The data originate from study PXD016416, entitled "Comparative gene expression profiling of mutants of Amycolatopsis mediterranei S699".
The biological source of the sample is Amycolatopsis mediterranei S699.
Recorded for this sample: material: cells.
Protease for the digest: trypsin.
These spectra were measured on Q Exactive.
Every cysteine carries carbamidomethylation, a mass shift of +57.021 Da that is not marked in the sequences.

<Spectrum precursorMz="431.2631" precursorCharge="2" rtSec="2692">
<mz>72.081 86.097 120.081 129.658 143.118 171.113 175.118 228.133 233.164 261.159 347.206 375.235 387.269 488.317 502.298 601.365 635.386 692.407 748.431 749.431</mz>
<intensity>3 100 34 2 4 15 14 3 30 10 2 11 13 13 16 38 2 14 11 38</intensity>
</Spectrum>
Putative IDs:
- LFVDLVR | 0.99
Chemical formula: C41H68N10O10
Mass error: -0.4 ppm
Matched intensity: 72%
Cleavages seen: 5 of 6
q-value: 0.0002
From protein: Pyridoxal 5'-phosphate synthase subunit PdxT (pdxT, A0A9R0P0C1)
Protein positions: 197-203
Fragment assignments:
imm. V	72.081
imm. L/I	86.097
imm. F	120.081
y1	175.118
a2	233.164
b2	261.159
y3	387.269
y4	502.298
y5	601.365
y6	748.431
Likely co-fragmented peptide: LGGFLSLR (2+), giving b2 171.113, b3 228.133, y3 375.235, y4 488.317, y5 635.386, y6 692.407, y7 749.431